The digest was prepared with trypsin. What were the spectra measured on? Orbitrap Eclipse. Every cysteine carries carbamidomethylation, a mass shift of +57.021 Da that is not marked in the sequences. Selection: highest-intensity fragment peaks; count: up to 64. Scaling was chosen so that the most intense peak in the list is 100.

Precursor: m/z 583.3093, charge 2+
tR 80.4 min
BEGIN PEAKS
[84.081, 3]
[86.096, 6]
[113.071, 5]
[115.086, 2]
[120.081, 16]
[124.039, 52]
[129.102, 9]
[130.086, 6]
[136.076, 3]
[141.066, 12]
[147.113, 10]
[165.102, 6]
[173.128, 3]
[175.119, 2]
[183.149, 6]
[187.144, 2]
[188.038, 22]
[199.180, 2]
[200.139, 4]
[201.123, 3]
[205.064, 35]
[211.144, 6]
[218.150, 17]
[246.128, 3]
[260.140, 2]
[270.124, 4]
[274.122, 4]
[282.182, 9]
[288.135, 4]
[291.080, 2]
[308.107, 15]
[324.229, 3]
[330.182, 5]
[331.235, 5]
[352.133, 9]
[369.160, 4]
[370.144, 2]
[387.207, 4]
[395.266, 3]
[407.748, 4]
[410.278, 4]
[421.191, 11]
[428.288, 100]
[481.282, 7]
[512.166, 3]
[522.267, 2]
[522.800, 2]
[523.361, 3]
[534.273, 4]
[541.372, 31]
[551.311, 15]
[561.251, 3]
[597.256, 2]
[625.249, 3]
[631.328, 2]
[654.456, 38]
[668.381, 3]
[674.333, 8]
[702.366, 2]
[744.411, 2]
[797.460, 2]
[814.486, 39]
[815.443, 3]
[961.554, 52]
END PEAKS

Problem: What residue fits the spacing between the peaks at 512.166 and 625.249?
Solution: Gap: 113.083 | Match: leucine or isoleucine (L/I) | Residue mass: 113.084

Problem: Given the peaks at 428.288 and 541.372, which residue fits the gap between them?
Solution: Between the peaks lies a gap of 113.084, matching leucine or isoleucine (L/I), for which the residue mass is 113.084.

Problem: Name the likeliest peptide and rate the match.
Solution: GM(+15.99)FCILPLAK
Confidence: 99%

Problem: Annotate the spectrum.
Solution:
* 84.081 = K-NH3 immonium
* 86.096 = L/I immonium
* 120.081 = F immonium
* 129.102 = y1-H2O+
* 130.086 = y1-NH3+
* 141.066 = b2-CH4SO+
* 147.113 = y1+
* 183.149 = int LP-CO
* 200.139 = y2-H2O+
* 201.123 = y2-NH3+
* 205.064 = b2+
* 211.144 = int LP
* 218.150 = y2+
* 246.128 = int CI-CO
* 274.122 = int CI
* 282.182 = int PLA
* 288.135 = b3-CH4SO+
* 308.107 = int FC
* 324.229 = int ILP
* 331.235 = y3+
* 352.133 = b3+
* 387.207 = int CIL
* 395.266 = int LPLA
* 407.748 = y7++
* 410.278 = y4-H2O+
* 421.191 = int FCI
* 428.288 = y4+
* 481.282 = y8++
* 512.166 = b4+
* 534.273 = int FCIL
* 541.372 = y5+
* 551.311 = prec-CH4SO++
* 561.251 = b5-CH4SO+
* 597.256 = a5+
* 625.249 = b5+
* 654.456 = y6+
* 674.333 = b6-CH4SO+
* 797.460 = y7-NH3+
* 814.486 = y7+
* 961.554 = y8+